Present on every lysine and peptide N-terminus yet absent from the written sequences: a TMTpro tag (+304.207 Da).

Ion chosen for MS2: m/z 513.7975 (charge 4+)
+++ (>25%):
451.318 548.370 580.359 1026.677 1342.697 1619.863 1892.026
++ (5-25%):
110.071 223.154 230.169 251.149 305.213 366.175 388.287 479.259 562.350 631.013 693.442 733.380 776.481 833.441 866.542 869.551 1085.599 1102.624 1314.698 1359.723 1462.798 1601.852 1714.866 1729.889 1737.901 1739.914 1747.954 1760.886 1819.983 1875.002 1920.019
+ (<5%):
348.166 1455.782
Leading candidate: ERENLRQEIEK, probability 99%
PTMs: only the fixed ones
Elemental formula: C75[13C]14H152N22[15N]4O28
Calculated mass: 2051.1620 Da
Matched intensity: 26%
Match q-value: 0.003
Taxon: Mus musculus
Precursor neutral mass: 2051.161 Da
Residues whose order the peaks leave open: E1-N4, L5-R6, Q7-E8
Ions assigned:
451.318  y1
580.359  y2
693.442  y3
833.441  b4
1102.624  b6
1359.723  b8
1601.852  b10
562.350  y2-H2O
1085.599  b6-NH3
1342.697  b8-NH3
1455.782  b9-NH3
305.213  tag ion

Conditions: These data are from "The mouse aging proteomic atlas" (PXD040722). Biological source: Mus musculus. The sample: strain: C57BL/6J; genotype: wild type; mixed in run: ages 6, 15, 24 and 30 months. Digestion was done with trypsin. Data acquired on Orbitrap Fusion Lumos.